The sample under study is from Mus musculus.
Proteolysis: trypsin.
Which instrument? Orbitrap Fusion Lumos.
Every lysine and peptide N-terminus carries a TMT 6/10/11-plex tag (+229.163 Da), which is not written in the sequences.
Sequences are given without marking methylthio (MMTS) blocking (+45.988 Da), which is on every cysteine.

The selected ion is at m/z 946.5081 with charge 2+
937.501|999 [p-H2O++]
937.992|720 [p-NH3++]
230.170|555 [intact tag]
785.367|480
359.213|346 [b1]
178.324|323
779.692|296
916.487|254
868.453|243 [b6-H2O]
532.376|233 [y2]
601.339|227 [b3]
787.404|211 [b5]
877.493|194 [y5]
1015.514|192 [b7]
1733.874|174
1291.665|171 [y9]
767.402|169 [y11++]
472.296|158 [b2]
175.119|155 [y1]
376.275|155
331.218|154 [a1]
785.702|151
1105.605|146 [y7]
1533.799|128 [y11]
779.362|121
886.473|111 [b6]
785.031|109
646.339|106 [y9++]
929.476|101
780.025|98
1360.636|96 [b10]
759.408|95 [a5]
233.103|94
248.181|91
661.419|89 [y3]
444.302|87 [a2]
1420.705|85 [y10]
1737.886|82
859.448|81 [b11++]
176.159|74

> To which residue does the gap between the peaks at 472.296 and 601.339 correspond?
With a residue mass of 129.043, glutamate (E) matches the gap of 129.043.

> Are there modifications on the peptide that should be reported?
Yes, record deamidation on Q10.

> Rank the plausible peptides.
ELEGEVESEQ(+0.98)KR
Probability: 99%

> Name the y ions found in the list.
y1, y2, y3, y5, y7, y9, y10 and y11.

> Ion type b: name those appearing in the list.
b1, b2, b3, b5, b6, b7, b10 and b11.

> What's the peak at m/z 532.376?
m/z 532.376 corresponds to y2, i.e. the last 2 residues (KR), charge 1+.